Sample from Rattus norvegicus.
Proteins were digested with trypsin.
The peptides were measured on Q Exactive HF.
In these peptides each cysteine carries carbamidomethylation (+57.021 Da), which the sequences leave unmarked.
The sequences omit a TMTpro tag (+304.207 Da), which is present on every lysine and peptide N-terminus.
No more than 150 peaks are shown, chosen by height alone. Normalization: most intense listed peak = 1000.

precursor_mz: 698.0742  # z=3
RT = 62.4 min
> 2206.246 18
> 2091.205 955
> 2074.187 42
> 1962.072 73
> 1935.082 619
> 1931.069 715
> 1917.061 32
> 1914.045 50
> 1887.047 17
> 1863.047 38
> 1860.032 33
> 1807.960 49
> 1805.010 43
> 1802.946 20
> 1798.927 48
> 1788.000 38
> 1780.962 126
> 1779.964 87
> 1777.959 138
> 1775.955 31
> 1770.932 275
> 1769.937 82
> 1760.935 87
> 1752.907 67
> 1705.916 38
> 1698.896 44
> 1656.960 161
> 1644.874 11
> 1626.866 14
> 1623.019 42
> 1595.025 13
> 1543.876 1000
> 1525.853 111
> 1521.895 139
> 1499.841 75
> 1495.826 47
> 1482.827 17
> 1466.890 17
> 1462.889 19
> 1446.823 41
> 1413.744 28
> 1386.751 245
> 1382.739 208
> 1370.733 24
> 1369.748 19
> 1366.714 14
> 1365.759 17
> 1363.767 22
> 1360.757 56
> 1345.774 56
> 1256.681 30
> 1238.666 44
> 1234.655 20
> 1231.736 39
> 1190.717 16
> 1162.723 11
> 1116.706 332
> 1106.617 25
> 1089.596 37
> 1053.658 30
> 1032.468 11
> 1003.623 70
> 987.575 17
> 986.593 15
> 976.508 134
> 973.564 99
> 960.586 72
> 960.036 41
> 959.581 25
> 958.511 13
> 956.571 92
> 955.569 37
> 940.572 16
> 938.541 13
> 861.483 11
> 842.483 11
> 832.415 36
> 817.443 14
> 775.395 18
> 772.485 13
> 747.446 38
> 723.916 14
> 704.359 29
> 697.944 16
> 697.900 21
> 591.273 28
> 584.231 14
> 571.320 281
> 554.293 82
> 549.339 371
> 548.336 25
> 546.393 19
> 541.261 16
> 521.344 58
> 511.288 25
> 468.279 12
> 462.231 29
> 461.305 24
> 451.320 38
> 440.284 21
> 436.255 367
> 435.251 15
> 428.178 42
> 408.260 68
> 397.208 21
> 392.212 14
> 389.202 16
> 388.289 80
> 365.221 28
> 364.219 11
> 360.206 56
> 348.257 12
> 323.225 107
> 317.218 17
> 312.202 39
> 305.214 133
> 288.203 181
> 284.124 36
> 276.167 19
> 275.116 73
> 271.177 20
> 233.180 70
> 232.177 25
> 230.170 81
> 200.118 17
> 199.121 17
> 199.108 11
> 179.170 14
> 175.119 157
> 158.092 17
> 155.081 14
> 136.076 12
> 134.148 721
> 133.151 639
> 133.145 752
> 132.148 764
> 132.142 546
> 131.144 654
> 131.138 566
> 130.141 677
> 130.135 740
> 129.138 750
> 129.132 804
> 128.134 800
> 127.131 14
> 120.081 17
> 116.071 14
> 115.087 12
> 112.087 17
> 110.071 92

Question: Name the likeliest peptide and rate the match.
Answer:
1. MIPTNDLKPGELR 0.99

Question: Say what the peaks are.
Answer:
175.119  y1
288.203  y2
571.320  y5
1003.623  y6
1116.706  y7
1231.736  y8
1345.774  y9
1446.823  y10
723.916  y10 2+
1543.876  y11
1656.960  y12
436.255  b1
549.339  b2
747.446  b4
861.483  b5
976.508  b6
1089.596  b7
1521.895  b8
1805.010  b11
158.092  y1-NH3
271.177  y2-NH3
554.293  y5-NH3
986.593  y6-NH3
1525.853  y11-H2O
1788.000  b11-NH3
408.260  a1
521.344  a2
284.124  PGE internal
397.208  PGEL internal
428.178  PTND internal
541.261  PTNDL internal
973.564  PTNDLK internal
112.087  immonium R-NH3
305.214  intact tag
127.131  reporter ion
128.134  reporter ion
129.132  reporter ion
129.138  reporter ion
130.135  reporter ion
130.141  reporter ion
131.138  reporter ion
131.144  reporter ion
132.142  reporter ion
132.148  reporter ion
133.145  reporter ion
133.151  reporter ion
134.148  reporter ion

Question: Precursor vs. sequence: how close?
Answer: The theoretical m/z is 698.0742, which gives an error of 0.0 ppm.

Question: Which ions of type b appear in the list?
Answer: b1, b2, b4, b5, b6, b7, b8 and b11.